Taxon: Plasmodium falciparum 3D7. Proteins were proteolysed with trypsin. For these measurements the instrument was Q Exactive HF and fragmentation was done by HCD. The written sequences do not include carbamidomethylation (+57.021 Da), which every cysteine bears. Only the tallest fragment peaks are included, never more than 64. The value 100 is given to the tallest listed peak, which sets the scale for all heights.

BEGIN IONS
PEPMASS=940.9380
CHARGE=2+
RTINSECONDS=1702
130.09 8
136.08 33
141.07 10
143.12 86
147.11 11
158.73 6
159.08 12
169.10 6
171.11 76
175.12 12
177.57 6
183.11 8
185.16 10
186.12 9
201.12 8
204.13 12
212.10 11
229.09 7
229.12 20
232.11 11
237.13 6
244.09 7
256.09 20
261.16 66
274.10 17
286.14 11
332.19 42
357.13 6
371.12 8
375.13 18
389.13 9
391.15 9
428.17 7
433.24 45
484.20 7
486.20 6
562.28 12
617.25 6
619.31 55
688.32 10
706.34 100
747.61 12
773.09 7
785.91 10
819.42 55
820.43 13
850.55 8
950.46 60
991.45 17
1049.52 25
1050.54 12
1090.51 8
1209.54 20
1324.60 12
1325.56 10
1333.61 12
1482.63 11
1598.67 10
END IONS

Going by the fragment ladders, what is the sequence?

Precursor record: m/z 940.9380 | charge 2+ | neutral mass 1879.861 Da.

y series from the C-terminal end, starting value H2O + H+ (19.018):
y1 147.11: +128.09 = K
y2 204.13: +57.02 = G
y3 261.16: +57.03 = G
y4 332.19: +71.03 = A
y5 433.24: +101.05 = T
y6 562.28: +129.04 = E
y7 619.31: +57.03 = G
y8 706.34: +87.03 = S
y9 819.42: +113.08 = L/I
y10 950.46: +131.04 = M
y11 1049.52: +99.06 = V
y12 1209.54: +160.02 = C(+57.02)
y? 1482.63: +273.09 = a gap that this step does not resolve
From the final y ion to the full peptide (MH+): 398.24 = a gap that this step does not resolve

What the steps support is <398.24><273.09>CVMLSGETAGGK; they leave the rest open. Any L could be I.

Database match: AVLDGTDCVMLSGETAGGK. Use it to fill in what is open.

398.24 Da is AVLD, whose residues add up to 398.217.
273.09 Da is GTD, whose residues add up to 273.096.
Calculated mass 1879.866 Da; observed 1879.861 Da.

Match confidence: 99%
Fragment ions: 130.09: y1-NH3, 141.07: int(GT-H2O), 143.12: a2, 147.11: y1, 159.08: int(GT), 171.11: b2, 183.11: int(LS-H2O), 186.12: y2-H2O, 201.12: int(LS), 204.13: y2, 229.12: int(LD), 256.09: int(DGT-H2O), 261.16: y3, 274.10: int(DGT), 286.14: int(LDG), 332.19: y4, 375.13: int(DCV), 389.13: int(DGTD), 391.15: int(CVM), 433.24: y5, 562.28: y6, 619.31: y7, 688.32: y8-H2O, 706.34: y8, 819.42: y9, 950.46: y10, 1049.52: y11, 1209.54: y12, 1324.60: y13, 1482.63: y15